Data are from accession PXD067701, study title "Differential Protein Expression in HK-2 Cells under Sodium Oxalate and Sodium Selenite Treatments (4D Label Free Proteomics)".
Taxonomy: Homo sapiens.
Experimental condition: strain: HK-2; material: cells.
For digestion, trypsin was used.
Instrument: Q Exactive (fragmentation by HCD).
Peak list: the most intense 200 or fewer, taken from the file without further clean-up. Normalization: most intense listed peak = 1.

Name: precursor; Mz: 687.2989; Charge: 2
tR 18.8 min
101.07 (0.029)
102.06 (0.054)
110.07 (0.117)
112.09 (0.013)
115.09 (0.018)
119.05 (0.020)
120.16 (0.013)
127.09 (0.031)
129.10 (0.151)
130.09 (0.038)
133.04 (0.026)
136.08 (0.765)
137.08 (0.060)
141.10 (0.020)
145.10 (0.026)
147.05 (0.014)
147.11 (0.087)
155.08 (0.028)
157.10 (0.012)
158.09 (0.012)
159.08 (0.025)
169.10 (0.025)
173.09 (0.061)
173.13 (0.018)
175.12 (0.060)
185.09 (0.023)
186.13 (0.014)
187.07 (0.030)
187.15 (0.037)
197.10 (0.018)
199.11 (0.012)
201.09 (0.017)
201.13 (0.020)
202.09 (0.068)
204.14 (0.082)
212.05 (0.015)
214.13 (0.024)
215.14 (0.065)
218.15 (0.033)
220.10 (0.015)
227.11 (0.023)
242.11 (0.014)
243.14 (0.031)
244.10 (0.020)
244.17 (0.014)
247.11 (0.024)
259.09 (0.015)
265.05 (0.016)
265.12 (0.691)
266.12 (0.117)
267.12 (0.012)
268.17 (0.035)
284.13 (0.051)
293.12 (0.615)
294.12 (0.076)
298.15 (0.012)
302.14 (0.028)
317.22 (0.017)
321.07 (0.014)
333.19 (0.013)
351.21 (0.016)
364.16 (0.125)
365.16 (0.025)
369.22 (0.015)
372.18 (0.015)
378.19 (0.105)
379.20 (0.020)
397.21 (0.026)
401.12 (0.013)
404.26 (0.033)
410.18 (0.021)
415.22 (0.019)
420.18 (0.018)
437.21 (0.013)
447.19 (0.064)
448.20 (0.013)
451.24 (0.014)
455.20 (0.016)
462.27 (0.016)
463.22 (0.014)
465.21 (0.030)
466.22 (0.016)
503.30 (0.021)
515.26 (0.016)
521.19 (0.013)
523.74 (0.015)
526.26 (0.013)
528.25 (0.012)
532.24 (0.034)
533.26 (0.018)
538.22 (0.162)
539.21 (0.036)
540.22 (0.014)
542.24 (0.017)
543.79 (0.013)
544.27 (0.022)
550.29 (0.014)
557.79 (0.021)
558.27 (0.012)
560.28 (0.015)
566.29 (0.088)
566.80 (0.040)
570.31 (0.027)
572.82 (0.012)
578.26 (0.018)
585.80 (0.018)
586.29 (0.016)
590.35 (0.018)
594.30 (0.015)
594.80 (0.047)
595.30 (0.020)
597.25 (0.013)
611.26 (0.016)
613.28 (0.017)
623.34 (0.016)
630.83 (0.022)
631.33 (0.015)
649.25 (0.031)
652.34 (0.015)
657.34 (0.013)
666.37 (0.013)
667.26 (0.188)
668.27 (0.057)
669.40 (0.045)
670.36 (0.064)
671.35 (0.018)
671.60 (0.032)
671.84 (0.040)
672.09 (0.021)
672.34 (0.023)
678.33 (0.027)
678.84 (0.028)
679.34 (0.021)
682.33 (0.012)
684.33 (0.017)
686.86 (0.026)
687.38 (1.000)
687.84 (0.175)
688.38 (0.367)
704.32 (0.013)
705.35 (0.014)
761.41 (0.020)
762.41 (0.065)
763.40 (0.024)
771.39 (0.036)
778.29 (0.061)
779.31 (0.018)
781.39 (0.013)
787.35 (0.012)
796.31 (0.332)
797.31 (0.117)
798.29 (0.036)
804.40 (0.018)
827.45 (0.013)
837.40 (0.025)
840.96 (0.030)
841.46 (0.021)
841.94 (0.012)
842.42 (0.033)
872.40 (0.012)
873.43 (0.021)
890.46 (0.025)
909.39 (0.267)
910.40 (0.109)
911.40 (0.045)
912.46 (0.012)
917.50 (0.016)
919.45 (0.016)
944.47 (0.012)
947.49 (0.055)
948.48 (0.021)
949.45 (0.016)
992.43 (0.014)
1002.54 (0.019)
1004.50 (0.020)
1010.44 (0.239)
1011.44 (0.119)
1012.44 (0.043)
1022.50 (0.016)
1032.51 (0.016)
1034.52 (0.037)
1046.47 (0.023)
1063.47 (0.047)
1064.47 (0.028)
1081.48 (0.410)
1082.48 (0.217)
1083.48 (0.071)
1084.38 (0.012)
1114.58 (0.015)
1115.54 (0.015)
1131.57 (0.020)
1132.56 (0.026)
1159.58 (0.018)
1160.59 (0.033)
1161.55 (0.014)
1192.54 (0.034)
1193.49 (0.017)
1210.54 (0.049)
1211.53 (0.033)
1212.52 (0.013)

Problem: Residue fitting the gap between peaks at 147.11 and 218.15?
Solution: Measured gap 71.04 versus residue mass 71.04: a match to alanine (A).

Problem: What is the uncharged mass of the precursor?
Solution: The neutral mass is 1372.583 Da, from (m/z − 1.00728) × 2.

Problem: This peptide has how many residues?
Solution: 11 residues in total.

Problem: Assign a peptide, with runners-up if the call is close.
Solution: YEATLEEC(+57.02)C(+57.02)AK
Conf.: firm, 99%
Also possible: -

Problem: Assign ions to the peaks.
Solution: 147.11 -> y(1) | 218.15 -> y(2) | 378.19 -> y(3) | 538.22 -> y(4) | 667.26 -> y(5) | 796.31 -> y(6) | 909.39 -> y(7) | 455.20 -> y(7)(2+) | 1010.44 -> y(8) | 1081.48 -> y(9) | 293.12 -> b(2) | 364.16 -> b(3) | 465.21 -> b(4) | 129.10 -> y(1)-H2O | 130.09 -> y(1)-NH3 | 201.13 -> y(2)-NH3 | 649.25 -> y(5)-H2O | 778.29 -> y(6)-H2O | 992.43 -> y(8)-H2O | 1063.47 -> y(9)-H2O | 532.24 -> y(9)-H2O(2+) | 1193.49 -> y(10)-NH3 | 597.25 -> y(10)-NH3(2+) | 447.19 -> b(4)-H2O | 560.28 -> b(5)-H2O | 265.12 -> a(2) | 145.10 -> internal AT-CO | 155.08 -> internal AT-H2O | 173.09 -> internal AT | 187.15 -> internal TL-CO | 201.09 -> internal EA | 215.14 -> internal TL | 243.14 -> internal LE | 259.09 -> internal EE | 284.13 -> internal EAT-H2O | 302.14 -> internal EAT | 321.07 -> internal C(+57.02)C(+57.02) | 415.22 -> internal EATL | 102.06 -> Imm-E | 133.04 -> Imm-C(cam) | 136.08 -> Imm-Y | 137.08 -> Imm-Y iso1 | 266.12 -> a(2) iso1 | 267.12 -> a(2) iso2 | 294.12 -> b(2) iso1 | 365.16 -> b(3) iso1 | 448.20 -> b(4)-H2O iso1 | 668.27 -> y(5) iso1 | 797.31 -> y(6) iso1 | 910.40 -> y(7) iso1 | 911.40 -> y(7) iso2 | 1011.44 -> y(8) iso1 | 1012.44 -> y(8) iso2 | 1064.47 -> y(9)-H2O iso1 | 1082.48 -> y(9) iso1 | 1083.48 -> y(9) iso2

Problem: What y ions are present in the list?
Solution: y1, y2, y3, y4, y5, y6, y7, y8 and y9.